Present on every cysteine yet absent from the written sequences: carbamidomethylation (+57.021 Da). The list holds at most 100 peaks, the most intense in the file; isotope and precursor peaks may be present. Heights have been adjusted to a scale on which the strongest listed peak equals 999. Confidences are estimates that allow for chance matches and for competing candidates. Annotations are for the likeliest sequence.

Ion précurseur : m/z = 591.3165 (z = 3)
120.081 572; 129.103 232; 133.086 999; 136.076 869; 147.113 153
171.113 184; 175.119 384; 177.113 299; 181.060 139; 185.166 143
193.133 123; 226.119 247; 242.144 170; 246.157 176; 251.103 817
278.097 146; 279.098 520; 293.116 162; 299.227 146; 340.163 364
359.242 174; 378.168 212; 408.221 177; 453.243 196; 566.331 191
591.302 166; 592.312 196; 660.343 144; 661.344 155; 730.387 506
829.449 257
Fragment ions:
y1+ +R	175.119
y2+ +A	246.157
y3+ +L	359.242
y7+	730.387
y8+ +V	829.449
b2+ +DY	279.098
b3+ +V	378.168
a2+	251.103
internal VA	171.113
internal PQ	226.119
internal PQN	340.163
imm(Y)	136.076
Peptide matches: {"DYVLPQNLVANADLAR": "90%"}
Elemental formula: C78H126N22O25; Explained intensity: 51%; Backbone bonds with an ion: 7 of 15; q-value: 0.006; From protein: Large ribosomal subunit protein uL4 C-terminal domain-containing protein (KXV57_006078, A0A229XRB6); Taxon: Aspergillus fumigatus; Precursor neutral mass: 1770.928 Da; Residues the ladder does not order: D1-Y2, L4-L8, A10-D13

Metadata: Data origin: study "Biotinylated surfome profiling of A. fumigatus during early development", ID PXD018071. Material from Aspergillus fumigatus CEA10 was analysed. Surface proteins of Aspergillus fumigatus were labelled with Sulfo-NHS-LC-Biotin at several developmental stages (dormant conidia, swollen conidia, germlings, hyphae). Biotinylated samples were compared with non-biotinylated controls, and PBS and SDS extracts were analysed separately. Surface biotinylation, bead disruption, PBS then SDS extraction, streptavidin enrichment, trypsin/Lys-C digestion, nanoLC Q Exactive HF data-dependent MS2 (Top15), two analytical replicates. Sample details: strain: CEA10; extract: SDS buffer extract. Proteolysis was carried out with trypsin. MS/MS acquired on Q Exactive HF.